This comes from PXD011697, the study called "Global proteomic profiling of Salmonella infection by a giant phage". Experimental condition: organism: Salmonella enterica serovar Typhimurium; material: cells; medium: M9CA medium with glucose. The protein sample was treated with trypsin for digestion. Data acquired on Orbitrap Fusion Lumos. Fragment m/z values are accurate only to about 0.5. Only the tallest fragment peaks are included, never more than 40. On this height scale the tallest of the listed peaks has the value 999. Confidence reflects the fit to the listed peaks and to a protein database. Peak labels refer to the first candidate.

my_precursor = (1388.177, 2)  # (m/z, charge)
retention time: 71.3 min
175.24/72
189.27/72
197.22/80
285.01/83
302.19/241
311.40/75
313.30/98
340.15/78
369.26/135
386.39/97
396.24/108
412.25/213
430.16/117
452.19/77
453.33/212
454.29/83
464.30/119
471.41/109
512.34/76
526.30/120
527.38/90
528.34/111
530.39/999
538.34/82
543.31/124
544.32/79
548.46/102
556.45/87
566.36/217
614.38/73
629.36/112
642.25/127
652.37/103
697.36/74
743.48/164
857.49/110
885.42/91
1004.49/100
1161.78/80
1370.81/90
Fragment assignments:
| m/z | ion |
|---|---|
| 530.39 | y6 |
| 629.36 | y7 +V |
| 743.48 | y8 +N |
| 1161.78 | y12 |
| 471.41 | b6 |
| 512.34 | y6-18 |
| 396.24 | b5-18 |
| 453.33 | b6-18 |
| 566.36 | b7-18 |
| 386.39 | a5 |
| 556.45 | a7 |
| 857.49 | a10 |
| 885.42 | y10 or b10 |
| 454.29 | b6-18 13C |
Proposed peptides:
#1 GSVGIGIPGM(+15.99)PETEDGTLYAANVPAASGK, probability 55%
Measured neutral mass: 2774.339 Da